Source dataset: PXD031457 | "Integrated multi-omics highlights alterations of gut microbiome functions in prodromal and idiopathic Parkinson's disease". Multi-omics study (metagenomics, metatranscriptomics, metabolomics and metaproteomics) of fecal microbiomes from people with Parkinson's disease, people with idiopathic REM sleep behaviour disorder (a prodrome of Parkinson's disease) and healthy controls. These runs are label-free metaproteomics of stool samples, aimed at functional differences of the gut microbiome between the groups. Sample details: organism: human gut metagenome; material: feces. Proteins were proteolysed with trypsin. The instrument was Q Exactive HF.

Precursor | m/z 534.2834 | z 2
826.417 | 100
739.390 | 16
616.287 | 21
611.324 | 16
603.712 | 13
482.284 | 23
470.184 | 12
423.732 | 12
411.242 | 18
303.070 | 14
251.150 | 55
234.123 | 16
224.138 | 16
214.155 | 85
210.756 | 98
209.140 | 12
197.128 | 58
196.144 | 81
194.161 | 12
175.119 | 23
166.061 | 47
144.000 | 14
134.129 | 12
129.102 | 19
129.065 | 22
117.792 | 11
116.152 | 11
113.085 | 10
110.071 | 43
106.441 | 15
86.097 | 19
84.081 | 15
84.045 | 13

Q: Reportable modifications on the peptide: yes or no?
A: No.

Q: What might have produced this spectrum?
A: QISGAEAHVR
Conf.: 99%

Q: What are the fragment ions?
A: 175.12 (y1 +R), 411.24 (y3 +HV), 482.28 (y4 +A), 611.32 (y5 +E), 739.39 (y7 +GA), 826.42 (y8 +S), 224.14 (b2-H2O), 214.16 (a2), 84.05 (imm. E-H2O), 86.10 (imm. L/I), 110.07 (imm. H)

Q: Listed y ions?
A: y1, y3, y4, y5, y7 and y8.